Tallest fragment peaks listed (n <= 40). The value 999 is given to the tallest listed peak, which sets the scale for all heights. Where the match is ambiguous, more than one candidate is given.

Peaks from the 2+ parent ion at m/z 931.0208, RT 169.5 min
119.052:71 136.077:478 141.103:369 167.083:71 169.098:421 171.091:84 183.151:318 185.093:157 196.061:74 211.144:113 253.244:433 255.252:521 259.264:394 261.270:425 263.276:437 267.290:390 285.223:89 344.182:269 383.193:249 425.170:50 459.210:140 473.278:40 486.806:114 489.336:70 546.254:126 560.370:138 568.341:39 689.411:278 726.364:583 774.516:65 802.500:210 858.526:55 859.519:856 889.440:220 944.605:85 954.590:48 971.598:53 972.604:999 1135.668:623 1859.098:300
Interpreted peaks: 136.08 = immonium Y; 141.10 = internal PA-CO; 169.10 = internal PA; 183.15 = internal PL-CO; 211.14 = internal PL; 344.18 = y3; 383.19 = internal PAVD; 459.21 = y4; 489.34 = b2; 560.37 = b3; 689.41 = b4; 726.36 = y7; 802.50 = b5; 859.52 = b6; 889.44 = y8; 944.61 = a7; 954.59 = b7-H2O; 972.60 = b7; 1135.67 = b8
Best candidate: (tmtpro)-AIAELGIYPAVDPLD
Conf.: very strong
Also possible: none found
Modifications: a TMTpro tag on the N-terminus; Chemical formula: C80[13C]7H138N16[15N]2O26; Cleavages seen: 9 of 14; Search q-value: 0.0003; Termini: one end was not made by the enzyme; Order not shown by the fragments: A1-I2, P9-V11, P13-D15

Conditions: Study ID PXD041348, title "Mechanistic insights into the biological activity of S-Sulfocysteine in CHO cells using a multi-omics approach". Sample source (organism): Cricetulus griseus. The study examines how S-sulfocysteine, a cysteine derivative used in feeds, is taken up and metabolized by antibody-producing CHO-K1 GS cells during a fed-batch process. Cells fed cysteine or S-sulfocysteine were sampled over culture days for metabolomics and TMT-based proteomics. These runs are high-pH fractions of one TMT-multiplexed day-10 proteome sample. Sample details: run type: fraction series; strain: CHO-K1 GS; material: cells; extract: tryptic peptides, high pH reversed-phase fraction; fraction: fraction 2. Peptides were produced with trypsin as the protease. The peptides were measured on timsTOF Pro.